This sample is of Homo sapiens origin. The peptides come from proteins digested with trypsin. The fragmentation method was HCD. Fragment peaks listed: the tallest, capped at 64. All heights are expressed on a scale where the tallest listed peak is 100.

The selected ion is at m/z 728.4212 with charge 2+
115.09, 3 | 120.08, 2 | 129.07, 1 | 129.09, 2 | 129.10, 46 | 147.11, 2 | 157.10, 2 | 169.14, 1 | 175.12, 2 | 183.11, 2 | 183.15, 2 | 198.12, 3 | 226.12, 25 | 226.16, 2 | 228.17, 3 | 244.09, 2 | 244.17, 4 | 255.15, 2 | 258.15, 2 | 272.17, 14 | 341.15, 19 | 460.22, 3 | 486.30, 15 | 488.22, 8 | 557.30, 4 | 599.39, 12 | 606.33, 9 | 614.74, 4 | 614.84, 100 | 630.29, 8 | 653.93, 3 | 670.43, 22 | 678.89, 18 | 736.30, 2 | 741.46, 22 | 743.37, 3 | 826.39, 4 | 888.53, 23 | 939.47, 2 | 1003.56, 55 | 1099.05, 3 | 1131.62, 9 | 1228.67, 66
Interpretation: VKPQDFAAITIPR, very high
Molecular formula: C67H110N18O18
Calculated mass: 1454.8245 Da
Precursor error: +2.3 ppm
Matched intensity: 83%
Bond coverage: 11 of 12
Protein match: Transcription factor 19 (TCF19, Q9Y242)
Residues: 126-138
Precursor neutral mass: 1454.828 Da
Residues the ladder does not order: T10-I11
Peak labels: F immonium (120.08) | y1 (175.12) | int PQ-CO (198.12) | int PQ (226.12) | int KP (226.16) | b2 (228.17) | int QD (244.09) | y2-NH3 (255.15) | y2 (272.17) | int PQD (341.15) | y4 (486.30) | int PQDF (488.22) | y10-H2O++ (557.30) | y5 (599.39) | y11-NH3++ (606.33) | y11++ (614.84) | int PQDFAA (630.29) | y6 (670.43) | y12++ (678.89) | y7 (741.46) | y8 (888.53) | y9 (1003.56) | y10 (1131.62) | y11 (1228.67)